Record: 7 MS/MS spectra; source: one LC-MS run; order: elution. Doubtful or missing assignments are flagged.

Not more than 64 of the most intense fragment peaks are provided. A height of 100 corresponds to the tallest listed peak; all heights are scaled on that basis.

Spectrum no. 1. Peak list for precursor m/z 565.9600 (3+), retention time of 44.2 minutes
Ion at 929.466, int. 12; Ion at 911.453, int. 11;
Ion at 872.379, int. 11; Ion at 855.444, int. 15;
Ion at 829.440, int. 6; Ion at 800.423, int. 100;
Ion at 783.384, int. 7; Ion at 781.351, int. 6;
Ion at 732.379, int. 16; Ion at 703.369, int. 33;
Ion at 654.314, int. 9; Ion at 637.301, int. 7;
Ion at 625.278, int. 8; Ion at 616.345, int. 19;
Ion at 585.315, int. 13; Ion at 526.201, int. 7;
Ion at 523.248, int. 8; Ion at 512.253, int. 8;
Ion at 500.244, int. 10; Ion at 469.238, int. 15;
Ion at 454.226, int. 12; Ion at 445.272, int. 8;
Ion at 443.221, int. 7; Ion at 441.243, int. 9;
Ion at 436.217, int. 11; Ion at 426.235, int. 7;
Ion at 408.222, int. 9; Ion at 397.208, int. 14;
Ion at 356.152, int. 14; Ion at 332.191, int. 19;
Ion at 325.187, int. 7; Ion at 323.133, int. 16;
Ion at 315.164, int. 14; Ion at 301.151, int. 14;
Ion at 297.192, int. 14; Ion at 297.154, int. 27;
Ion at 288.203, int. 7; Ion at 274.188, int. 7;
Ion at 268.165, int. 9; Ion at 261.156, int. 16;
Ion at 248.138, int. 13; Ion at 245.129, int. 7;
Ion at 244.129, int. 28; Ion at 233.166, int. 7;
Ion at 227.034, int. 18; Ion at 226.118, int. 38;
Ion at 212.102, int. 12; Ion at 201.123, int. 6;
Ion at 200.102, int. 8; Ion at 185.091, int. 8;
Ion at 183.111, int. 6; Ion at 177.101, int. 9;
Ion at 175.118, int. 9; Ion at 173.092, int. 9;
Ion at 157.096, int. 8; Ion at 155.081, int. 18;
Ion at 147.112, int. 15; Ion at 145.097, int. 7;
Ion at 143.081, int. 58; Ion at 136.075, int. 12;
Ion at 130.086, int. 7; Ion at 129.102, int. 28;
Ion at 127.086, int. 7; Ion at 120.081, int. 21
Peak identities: internal GP-CO at 127.086, y1-H2O at 129.102, y1-NH3 at 130.086, b1 at 143.081, internal TA-CO at 145.097, y1 at 147.112, internal GP at 155.081, internal PS-CO at 157.096, internal TA at 173.092, internal PS at 185.091, internal AQ at 200.102, internal GPG at 212.102, b2-H2O at 226.118, b2 at 244.129, y2 at 261.156, internal PGL at 268.165, b3-H2O at 297.154, internal TAQ at 301.151, b3 at 315.164, internal GPGL at 325.187, y3 at 332.191, internal PSGN at 356.152, internal PGLE at 397.208, b4 at 443.221, y4 at 445.272, internal PSGNI at 469.238, b5 at 500.244, y6 at 616.345, b7-NH3 at 637.301, b7 at 654.314, y7 at 703.369, y8 at 800.423, y9-H2O at 911.453, y9 at 929.466
ID: (+43.01)-VTAQGPGLEPSGNIANK
Confidence in the match: 0.90
Modified residues: carbamylation on the N-terminus
Calculated mass: 1694.8588 Da
Intensity explained: 67%

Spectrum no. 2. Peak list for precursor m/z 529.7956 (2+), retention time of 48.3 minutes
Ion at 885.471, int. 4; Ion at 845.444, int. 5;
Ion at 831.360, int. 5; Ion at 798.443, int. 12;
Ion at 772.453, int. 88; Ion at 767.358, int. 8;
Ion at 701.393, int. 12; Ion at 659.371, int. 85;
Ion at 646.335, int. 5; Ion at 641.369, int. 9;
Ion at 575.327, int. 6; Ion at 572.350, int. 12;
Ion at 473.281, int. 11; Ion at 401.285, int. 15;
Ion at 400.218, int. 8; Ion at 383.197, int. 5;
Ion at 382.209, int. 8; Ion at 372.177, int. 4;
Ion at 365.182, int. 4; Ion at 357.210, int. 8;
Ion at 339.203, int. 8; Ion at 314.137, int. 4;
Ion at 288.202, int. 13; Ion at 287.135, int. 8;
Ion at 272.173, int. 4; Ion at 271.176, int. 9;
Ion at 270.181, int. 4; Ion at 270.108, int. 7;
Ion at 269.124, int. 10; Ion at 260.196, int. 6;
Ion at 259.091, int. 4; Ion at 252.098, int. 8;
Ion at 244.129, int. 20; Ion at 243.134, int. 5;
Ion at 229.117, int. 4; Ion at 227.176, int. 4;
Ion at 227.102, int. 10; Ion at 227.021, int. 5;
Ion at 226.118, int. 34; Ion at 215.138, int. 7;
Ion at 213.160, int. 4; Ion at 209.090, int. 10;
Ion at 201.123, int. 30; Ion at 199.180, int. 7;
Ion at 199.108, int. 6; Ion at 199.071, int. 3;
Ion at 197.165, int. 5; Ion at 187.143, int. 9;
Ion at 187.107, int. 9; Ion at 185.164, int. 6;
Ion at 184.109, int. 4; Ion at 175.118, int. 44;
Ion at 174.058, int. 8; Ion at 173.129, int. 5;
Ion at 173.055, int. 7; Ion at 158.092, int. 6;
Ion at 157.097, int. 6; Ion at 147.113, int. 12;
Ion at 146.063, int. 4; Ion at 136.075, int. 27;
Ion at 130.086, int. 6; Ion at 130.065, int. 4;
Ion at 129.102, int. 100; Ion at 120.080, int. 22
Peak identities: y1-NH3 at 158.092, y1 at 175.118, b2-H2O at 269.124, b2-NH3 at 270.108, y2-NH3 at 271.176, b2 at 287.135, y2 at 288.202, internal LEE at 372.177, b3-H2O at 382.209, b3 at 400.218, y3 at 401.285, y5 at 659.371, y6 at 772.453
ID: (+43.01)-DKLEEILR
Confidence in the match: 0.80
Runners-up: DK(+43.01)LEEILR, probability 0.05
The fragments leave the site open.

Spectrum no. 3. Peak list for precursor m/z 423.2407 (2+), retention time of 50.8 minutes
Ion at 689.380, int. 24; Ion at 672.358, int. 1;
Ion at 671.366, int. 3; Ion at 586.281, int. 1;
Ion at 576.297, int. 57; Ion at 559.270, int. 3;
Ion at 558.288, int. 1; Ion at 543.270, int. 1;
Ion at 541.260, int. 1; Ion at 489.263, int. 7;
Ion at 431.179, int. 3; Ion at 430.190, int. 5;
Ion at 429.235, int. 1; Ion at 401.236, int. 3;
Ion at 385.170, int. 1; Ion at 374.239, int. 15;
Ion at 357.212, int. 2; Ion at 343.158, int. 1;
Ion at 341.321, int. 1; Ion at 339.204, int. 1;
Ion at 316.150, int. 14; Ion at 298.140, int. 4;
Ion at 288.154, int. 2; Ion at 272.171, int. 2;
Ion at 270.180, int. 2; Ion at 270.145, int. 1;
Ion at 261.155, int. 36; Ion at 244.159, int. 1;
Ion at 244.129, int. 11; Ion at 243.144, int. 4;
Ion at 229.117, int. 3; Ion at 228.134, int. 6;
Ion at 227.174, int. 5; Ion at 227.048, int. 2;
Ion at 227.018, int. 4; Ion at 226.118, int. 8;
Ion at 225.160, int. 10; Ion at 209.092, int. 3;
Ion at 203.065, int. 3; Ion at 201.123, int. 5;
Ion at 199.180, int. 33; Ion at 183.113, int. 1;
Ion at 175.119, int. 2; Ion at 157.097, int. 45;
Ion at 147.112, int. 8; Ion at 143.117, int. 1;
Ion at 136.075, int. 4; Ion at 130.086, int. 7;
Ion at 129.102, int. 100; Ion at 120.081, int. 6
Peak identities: a1 at 129.102, y1-NH3 at 130.086, y1 at 147.112, b1 at 157.097, internal IS-H2O at 183.113, internal IS at 201.123, internal SD at 203.065, internal IN at 228.134, internal DI at 229.117, y2-H2O at 243.144, y2-NH3 at 244.129, y2 at 261.155, b2 at 270.180, internal ISD-H2O at 298.140, internal ISD at 316.150, b3-H2O at 339.204, internal DIN at 343.158, b3 at 357.212, y3 at 374.239, internal ISDI at 429.235, internal SDIN at 430.190, y4 at 489.263, y5-H2O at 558.288, y5-NH3 at 559.270, y5 at 576.297, y6-H2O at 671.366, y6-NH3 at 672.358, y6 at 689.380
ID: (+43.01)-LISDINK
Confidence in the match: 0.90
Modified residues: carbamylation on the N-terminus
Calculated mass: 844.4654 Da
Intensity explained: 79%

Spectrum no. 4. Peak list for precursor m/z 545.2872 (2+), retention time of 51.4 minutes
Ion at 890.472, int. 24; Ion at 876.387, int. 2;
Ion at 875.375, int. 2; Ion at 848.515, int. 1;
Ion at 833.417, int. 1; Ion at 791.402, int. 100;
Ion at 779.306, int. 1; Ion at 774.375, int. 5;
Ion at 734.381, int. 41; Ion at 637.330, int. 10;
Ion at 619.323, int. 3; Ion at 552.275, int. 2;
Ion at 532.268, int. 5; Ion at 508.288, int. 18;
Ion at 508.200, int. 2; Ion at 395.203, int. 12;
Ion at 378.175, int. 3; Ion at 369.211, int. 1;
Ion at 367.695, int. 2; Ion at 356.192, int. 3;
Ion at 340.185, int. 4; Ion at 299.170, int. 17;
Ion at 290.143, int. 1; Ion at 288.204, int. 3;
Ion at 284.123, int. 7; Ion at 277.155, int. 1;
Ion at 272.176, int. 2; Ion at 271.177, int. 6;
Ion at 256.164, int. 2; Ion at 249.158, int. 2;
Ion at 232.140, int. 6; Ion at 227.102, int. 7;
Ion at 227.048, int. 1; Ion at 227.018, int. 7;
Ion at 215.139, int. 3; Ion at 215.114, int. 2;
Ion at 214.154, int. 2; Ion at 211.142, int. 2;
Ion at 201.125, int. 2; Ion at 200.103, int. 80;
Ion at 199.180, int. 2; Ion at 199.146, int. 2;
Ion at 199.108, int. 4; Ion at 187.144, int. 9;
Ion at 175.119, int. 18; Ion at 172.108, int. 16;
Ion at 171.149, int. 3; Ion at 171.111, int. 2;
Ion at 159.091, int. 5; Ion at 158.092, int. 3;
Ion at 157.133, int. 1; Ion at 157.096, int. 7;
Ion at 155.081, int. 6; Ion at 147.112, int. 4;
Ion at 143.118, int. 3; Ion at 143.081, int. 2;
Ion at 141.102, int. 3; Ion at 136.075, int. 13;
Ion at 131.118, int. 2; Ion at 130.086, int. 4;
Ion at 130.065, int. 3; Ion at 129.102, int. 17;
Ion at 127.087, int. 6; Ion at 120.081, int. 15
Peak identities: internal GP-CO at 127.087, internal VG-CO at 129.102, immonium Y at 136.075, internal GP at 155.081, internal VG at 157.096, y1-NH3 at 158.092, internal VV-CO at 171.149, a2 at 172.108, y1 at 175.119, internal PE-CO at 199.108, internal VV at 199.146, b2 at 200.103, y2-NH3 at 215.114, internal PE at 227.102, y2 at 232.140, internal LY-CO at 249.158, internal VVG at 256.164, a3 at 271.177, internal LY at 277.155, internal GPE at 284.123, b3 at 299.170, internal PEL at 340.185, b4 at 356.192, y6(2+) at 367.695, y3-NH3 at 378.175, y3 at 395.203, y4 at 508.288, y5-H2O at 619.323, y5 at 637.330, y6 at 734.381, y7-NH3 at 774.375, y7 at 791.402, y8 at 890.472
ID: (+43.01)-GVVGPELYGR
Confidence in the match: 0.85
Modified residues: carbamylation on the N-terminus
Calculated mass: 1088.5615 Da
Intensity explained: 83%

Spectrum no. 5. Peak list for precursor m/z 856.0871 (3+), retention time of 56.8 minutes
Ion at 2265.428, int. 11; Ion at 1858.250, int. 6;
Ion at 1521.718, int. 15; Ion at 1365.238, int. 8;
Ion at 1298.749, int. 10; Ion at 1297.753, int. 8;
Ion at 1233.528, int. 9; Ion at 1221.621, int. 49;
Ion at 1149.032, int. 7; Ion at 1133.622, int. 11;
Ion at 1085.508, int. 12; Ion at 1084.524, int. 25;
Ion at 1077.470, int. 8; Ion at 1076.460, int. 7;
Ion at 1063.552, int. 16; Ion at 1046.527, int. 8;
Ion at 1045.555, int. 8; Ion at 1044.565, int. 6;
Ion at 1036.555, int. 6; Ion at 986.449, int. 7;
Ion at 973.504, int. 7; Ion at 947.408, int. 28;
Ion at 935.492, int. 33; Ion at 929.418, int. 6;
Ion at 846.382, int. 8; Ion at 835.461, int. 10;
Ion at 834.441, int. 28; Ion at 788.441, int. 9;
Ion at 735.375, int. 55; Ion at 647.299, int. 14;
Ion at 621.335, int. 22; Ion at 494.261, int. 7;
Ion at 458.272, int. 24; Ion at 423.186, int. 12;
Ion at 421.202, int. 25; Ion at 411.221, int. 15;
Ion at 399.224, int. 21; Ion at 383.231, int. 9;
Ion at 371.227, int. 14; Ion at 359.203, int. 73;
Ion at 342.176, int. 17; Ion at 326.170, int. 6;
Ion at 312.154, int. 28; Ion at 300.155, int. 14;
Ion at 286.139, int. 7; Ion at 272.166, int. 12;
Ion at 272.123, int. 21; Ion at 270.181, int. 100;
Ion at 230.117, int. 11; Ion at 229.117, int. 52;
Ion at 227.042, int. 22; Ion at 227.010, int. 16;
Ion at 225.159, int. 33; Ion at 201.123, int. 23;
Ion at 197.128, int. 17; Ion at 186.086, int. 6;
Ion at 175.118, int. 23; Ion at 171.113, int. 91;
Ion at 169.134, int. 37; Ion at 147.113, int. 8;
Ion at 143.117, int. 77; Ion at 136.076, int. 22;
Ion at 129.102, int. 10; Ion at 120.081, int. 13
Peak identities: immonium Y at 136.076, a2 at 143.117, internal PV-CO at 169.134, b2 at 171.113, y1 at 175.118, internal NA at 186.086, internal PV at 197.128, internal TV at 201.123, internal VE at 229.117, b3 at 270.181, internal VEP at 326.170, y3-NH3 at 342.176, y3 at 359.203, a4 at 371.227, b4 at 399.224, y4 at 458.272, y5 at 621.335, internal PVD(+21.98)VVD at 647.299, y6 at 735.375, y7 at 834.441, y8 at 935.492, y18(2+) at 986.449, y9-NH3 at 1046.527, y9 at 1063.552, y20(2+) at 1084.524, y21(2+) at 1149.032, y11 at 1221.621, y14 at 1521.718
ID: GLVEPVDVVDNADGTQTVNYVPSR and a sodium ion in place of a proton (+21.982 Da), position not fixed by the fragments
Confidence in the match: 0.90

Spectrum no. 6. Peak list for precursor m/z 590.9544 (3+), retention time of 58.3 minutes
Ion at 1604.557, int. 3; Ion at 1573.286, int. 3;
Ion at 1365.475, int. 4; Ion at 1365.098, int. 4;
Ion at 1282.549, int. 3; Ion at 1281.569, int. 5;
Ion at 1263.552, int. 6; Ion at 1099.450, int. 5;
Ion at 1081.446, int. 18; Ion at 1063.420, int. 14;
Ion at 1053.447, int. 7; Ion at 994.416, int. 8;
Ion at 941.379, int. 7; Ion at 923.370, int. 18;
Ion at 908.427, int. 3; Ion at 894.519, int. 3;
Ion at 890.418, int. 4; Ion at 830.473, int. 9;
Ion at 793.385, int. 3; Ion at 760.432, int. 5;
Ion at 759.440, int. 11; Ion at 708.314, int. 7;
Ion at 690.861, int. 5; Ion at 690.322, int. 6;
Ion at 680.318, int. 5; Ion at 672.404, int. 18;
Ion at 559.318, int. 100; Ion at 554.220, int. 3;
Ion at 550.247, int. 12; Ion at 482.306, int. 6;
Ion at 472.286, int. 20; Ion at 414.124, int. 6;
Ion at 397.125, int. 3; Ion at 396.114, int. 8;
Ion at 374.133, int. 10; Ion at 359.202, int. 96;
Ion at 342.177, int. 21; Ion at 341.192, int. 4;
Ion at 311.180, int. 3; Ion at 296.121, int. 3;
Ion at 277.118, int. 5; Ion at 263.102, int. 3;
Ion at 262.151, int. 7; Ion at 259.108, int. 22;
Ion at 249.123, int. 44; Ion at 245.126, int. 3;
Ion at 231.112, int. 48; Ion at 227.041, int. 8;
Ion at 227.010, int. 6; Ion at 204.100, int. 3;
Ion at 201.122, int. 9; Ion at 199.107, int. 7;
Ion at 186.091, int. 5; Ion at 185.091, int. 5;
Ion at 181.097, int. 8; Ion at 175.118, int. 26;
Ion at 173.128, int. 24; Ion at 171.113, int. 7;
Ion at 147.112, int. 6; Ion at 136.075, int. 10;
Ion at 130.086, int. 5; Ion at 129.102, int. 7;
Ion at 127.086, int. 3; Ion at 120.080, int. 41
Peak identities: immonium F at 120.080, internal PT-CO at 171.113, internal SL-CO at 173.128, y1 at 175.118, internal PT-H2O at 181.097, internal PS at 185.091, internal PT at 199.107, internal SL at 201.122, y2-NH3 at 245.126, a2 at 249.123, b2-H2O at 259.108, y2 at 262.151, b2 at 277.118, y3-H2O at 341.192, y3-NH3 at 342.177, y3 at 359.202, b3-H2O at 396.114, b3 at 414.124, y4 at 472.286, y5 at 559.318, y6 at 672.404, y7 at 759.440, y8 at 830.473, b8-H2O at 923.370, b8 at 941.379, b9-H2O at 994.416, b10-H2O at 1081.446, b10 at 1099.450, b12-H2O at 1281.569
ID: EFDPTITDASLSLPSR with a sodium ion in place of a proton (+21.982 Da) (unlocalised)
Confidence in the match: 0.90

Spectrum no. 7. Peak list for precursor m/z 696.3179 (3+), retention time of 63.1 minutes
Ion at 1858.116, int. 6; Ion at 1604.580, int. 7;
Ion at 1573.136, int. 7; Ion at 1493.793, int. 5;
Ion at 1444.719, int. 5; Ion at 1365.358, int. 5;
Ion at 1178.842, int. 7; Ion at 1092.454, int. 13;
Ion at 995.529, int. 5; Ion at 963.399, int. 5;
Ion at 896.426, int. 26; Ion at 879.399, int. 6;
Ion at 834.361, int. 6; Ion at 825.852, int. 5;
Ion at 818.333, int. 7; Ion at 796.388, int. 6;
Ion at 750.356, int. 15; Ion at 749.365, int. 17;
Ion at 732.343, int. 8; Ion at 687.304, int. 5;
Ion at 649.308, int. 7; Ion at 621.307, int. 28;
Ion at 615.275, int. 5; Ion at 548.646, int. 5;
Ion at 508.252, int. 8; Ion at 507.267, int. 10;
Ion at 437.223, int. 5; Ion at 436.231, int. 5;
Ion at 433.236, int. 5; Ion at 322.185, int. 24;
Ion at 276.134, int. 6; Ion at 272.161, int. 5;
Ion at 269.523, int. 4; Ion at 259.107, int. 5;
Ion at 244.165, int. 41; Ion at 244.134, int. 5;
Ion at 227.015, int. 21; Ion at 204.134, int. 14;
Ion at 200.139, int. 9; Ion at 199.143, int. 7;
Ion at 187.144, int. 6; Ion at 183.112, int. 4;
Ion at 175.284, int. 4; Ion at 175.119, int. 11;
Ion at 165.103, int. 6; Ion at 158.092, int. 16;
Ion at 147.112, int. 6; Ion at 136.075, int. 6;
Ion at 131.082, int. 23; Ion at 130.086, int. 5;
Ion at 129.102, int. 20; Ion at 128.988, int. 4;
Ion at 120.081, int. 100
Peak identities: immonium F at 120.081, y1-NH3 at 158.092, y1 at 175.119, internal FQ at 276.134, y2 at 322.185, y3 at 436.231, y4 at 507.267, y15(3+) at 615.275, y5 at 621.307, b6 at 687.304, y6-NH3 at 732.343, y6 at 749.365, b7 at 834.361, y7-NH3 at 879.399, y7 at 896.426, b8 at 963.399, b9 at 1092.454
ID: DKN(+0.98)EQAFEEVFQNANFR
Confidence in the match: 0.70

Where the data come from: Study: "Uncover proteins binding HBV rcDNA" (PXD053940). The biological source of the sample is Homo sapiens. The sample: strain: HepG2-NTCP-K7; material: cell extract; time: 5 min; extract: streptavidin bead pull-down, urea elution. The proteins underwent trypsin digestion. Fragmentation: HCD; instrument: Orbitrap Exploris 480.